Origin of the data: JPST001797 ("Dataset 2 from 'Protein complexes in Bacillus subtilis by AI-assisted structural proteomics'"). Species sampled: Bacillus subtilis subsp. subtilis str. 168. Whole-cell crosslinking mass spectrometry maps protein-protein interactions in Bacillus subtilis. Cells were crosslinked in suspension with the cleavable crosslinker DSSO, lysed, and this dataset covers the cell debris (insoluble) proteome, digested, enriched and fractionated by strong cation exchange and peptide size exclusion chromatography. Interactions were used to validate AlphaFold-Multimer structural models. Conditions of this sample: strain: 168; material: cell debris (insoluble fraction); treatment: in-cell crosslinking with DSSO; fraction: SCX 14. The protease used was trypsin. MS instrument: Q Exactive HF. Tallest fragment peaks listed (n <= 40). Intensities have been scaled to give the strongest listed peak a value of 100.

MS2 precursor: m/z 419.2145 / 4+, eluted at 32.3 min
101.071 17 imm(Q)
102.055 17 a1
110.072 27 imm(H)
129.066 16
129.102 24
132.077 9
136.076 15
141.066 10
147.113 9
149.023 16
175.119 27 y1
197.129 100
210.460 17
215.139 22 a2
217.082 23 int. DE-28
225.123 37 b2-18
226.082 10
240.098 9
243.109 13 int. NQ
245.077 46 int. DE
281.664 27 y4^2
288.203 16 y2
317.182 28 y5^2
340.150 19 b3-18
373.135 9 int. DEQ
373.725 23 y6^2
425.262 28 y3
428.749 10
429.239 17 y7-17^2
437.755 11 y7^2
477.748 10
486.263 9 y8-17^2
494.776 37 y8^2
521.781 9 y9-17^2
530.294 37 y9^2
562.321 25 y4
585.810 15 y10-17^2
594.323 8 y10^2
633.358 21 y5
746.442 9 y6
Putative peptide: ELDEQANQLAHHLR
Chance of being right: 99%
Formula: C70H112N24O24 | Protein: Surfactin synthase subunit 2 (srfAB, Q04747) | Location: 1526-1539 | Species: Bacillus subtilis | Order not fixed by the main ion series: E1-E4